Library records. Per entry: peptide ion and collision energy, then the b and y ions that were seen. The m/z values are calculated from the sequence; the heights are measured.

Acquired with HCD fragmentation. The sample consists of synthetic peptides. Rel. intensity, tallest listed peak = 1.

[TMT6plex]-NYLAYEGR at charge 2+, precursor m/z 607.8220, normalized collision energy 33
m/z=175.1190, I=0.22 y1
m/z=232.1404, I=1.00 y2
m/z=344.2131, I=0.22 b1
m/z=361.1830, I=0.03 y3
m/z=507.2765, I=0.15 b2
m/z=524.2463, I=0.04 y4
m/z=595.2834, I=0.07 y5
m/z=620.3605, I=0.15 b3
m/z=691.3976, I=0.22 b4
m/z=708.3675, I=0.05 y6
m/z=854.4610, I=0.10 b5
m/z=871.4308, I=0.06 y7
m/z=983.5035, I=0.17 b6
m/z=1040.5250, I=0.04 b7

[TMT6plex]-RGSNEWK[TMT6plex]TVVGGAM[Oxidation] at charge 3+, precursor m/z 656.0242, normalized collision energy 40
m/z=166.0532, I=1.00 y1
m/z=193.6393, I=0.02 b1(2+)
m/z=237.0903, I=0.19 y2
m/z=294.1118, I=0.05 y3
m/z=351.1333, I=0.06 y4
m/z=386.2713, I=0.07 b1
m/z=387.2088, I=0.11 b5(2+)
m/z=450.2017, I=0.02 y5
m/z=480.2485, I=0.03 b6(2+)
m/z=530.3248, I=0.08 b3
m/z=644.3677, I=0.04 b4
m/z=658.8774, I=0.19 b7(2+)
m/z=709.4012, I=0.27 b8(2+)
m/z=758.9354, I=0.19 b9(2+)
m/z=773.4103, I=0.07 b5
m/z=808.4697, I=0.09 b10(2+)
m/z=836.9804, I=0.07 b11(2+)
m/z=865.4911, I=0.15 b12(2+)
m/z=959.4896, I=0.04 b6

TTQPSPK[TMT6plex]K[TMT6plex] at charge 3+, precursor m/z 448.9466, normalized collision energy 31
m/z=203.1026, I=0.04 b2
m/z=367.2704, I=0.02 y2(2+)
m/z=376.2757, I=0.03 y1
m/z=415.7968, I=0.20 y3(2+)
m/z=459.3128, I=0.11 y4(2+)
m/z=507.8392, I=1.00 y5(2+)
m/z=571.8685, I=0.05 y6(2+)